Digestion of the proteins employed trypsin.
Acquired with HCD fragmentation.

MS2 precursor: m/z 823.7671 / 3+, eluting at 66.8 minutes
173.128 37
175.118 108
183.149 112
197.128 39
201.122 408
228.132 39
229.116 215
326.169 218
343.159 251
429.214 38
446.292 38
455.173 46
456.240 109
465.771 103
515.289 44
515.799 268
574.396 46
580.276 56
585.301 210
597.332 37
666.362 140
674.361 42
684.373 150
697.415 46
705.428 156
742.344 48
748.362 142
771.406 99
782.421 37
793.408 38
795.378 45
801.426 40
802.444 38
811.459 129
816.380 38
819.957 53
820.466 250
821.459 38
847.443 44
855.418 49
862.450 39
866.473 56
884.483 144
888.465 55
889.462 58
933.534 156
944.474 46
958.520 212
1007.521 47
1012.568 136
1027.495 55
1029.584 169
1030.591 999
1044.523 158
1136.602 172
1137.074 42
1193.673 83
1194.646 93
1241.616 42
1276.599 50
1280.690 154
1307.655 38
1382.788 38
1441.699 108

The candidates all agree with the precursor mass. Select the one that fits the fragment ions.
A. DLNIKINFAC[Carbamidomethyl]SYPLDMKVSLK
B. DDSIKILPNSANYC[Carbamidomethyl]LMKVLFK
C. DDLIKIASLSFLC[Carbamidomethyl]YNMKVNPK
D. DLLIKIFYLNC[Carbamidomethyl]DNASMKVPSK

A; DLNIKINFAC[Carbamidomethyl]SYPLDMKVSLK.

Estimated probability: 99%
Matched peaks: 446.29 y4 | 574.40 y5 +K | 705.43 y6 +M | 820.47 y7 +D | 933.53 y8 +L | 1030.59 y9 +P | 515.80 y9 2+ | 1193.67 y10 +Y | 597.33 y10 2+ | 1280.69 y11 +S | 1007.52 y17 2+ | 229.12 b2 +DL | 343.16 b3 +N | 456.24 b4 +I | 697.42 b6 +KI | 811.46 b7 +N | 958.52 b8 +F | 1029.58 b9 +A | 515.29 b9 2+ | 802.44 y7-H2O | 1012.57 y9-H2O | 201.12 a2 | 228.13 internal LN | 326.17 internal PLD | 585.30 internal PLDMK | 684.37 internal PLDMKV